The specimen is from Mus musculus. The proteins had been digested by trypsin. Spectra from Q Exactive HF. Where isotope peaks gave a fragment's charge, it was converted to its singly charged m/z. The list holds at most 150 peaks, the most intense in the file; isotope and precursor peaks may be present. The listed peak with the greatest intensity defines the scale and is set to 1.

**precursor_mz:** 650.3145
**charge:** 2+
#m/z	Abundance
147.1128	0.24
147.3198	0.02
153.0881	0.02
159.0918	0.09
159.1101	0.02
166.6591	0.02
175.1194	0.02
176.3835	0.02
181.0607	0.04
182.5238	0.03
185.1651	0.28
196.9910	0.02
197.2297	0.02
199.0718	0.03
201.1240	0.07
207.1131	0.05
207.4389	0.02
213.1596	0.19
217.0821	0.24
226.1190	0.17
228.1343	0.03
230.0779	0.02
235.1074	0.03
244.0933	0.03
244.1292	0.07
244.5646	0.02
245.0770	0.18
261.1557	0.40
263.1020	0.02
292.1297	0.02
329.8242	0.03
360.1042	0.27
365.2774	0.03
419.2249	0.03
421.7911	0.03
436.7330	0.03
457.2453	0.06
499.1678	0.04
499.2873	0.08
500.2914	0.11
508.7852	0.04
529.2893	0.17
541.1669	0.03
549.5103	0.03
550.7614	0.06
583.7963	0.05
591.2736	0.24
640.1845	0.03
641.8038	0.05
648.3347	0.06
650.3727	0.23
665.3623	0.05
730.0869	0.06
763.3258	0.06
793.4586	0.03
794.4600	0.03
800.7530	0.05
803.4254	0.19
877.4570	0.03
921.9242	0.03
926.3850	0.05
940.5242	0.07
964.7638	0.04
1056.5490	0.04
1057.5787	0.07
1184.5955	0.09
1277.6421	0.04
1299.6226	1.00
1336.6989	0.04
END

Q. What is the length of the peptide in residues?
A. A total of 10 residues.

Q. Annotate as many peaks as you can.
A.
* 1299.6226 = precursor
* 261.1557 = y2
* 360.1042 = b3
* 147.1128 = y1
* 217.0821 = a2
* 245.0770 = b2
* 1184.5955 = y9
* 940.5242 = y7
* 244.1292 = y2-NH3
* 763.3258 = b6
* 648.3347 = y5-NH3
* 665.3623 = y5
* 641.8038 = precursor-NH3++
* 926.3850 = b7
* 583.7963 = y9-H2O++
* 794.4600 = y6 13C
* 793.4586 = y6

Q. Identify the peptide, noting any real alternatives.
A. DEDFKQYINK (0.99)

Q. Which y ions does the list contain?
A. y1, y2, y5, y6, y7 and y9.

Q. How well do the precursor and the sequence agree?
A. Calculation gives m/z 650.3144, hence an error of +0.1 ppm.